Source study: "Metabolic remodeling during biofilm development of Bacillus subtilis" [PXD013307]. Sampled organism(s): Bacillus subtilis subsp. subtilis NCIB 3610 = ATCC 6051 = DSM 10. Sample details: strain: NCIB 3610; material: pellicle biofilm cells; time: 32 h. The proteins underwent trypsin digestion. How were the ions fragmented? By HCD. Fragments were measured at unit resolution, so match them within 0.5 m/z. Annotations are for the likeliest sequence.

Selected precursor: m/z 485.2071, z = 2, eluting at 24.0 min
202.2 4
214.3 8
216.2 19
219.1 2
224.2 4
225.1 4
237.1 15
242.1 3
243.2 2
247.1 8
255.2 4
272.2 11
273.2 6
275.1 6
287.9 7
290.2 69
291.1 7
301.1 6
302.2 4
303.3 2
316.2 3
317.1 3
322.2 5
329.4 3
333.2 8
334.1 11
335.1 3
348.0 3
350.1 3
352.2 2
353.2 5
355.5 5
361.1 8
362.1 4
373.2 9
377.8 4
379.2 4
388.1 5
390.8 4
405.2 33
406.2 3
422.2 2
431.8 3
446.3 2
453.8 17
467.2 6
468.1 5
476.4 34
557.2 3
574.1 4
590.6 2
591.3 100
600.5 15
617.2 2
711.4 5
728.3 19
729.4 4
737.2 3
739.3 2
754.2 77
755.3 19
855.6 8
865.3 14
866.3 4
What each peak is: y(2) at 290.2 | y(3) at 405.2 | y(4) at 591.3 | y(5) at 754.2 | b(2) at 216.2 | b(3) at 379.2 | y(2)-H2O at 272.2 | b(3)-H2O at 361.1 | precursor-H2O++ at 476.4 | y(3) isotope at 406.2 | y(5) isotope at 755.3
Best hit: NTYWDDR, confident, 99%
Modifications: none
Chemical formula: C42H56N12O15
Mass error: +0.9 ppm
Matched intensity: 57%
Source protein: Uncharacterized protein YfmG (yfmG, O34722)
Residues: 283-289
Order not shown by the fragments: N1-T2, D6-R7